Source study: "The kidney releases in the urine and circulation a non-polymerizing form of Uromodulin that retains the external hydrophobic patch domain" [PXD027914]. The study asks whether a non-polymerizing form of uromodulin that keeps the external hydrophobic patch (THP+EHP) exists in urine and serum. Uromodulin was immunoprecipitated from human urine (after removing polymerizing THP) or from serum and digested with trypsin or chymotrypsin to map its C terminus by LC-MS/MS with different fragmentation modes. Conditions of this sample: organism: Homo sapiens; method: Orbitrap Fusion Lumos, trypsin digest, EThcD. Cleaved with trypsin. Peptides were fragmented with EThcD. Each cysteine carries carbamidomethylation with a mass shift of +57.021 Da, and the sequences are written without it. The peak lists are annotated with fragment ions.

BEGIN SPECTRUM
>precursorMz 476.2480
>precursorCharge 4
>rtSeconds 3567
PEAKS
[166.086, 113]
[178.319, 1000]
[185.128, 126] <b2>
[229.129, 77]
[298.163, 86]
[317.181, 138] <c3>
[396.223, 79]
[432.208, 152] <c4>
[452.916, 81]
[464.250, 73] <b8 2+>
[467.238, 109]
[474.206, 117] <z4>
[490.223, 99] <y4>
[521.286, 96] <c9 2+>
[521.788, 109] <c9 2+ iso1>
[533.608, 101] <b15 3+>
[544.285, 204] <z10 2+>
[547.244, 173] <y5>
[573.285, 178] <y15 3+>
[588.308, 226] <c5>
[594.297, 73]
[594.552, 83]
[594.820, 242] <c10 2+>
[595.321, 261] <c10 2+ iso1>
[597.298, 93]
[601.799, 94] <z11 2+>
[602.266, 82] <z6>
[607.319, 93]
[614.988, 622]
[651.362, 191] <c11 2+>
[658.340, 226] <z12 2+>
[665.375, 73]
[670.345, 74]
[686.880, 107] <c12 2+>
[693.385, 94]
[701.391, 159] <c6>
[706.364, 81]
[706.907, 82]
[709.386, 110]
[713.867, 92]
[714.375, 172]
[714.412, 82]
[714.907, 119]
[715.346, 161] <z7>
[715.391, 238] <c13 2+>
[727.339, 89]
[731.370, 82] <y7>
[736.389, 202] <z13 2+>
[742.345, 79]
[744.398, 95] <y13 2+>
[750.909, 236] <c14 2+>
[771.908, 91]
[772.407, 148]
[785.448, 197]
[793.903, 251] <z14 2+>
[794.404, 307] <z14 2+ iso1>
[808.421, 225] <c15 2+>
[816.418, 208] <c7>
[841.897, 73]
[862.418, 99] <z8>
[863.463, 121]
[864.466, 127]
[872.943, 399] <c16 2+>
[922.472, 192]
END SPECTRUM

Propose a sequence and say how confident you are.
#1 LADDRLDKPFLAGADER (99%)

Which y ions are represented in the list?
y4, y5, y7, y13 and y15.

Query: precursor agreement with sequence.
Referenced to the computed m/z of 476.2483, the error is -0.7 ppm.

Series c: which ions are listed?
c3, c4, c5, c6, c7, c9, c10, c11, c12, c13, c14, c15 and c16.

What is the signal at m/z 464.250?
That's b8 2+ at m/z 464.250, in other words the first 8 residues (LADDRLDK), charge 2+.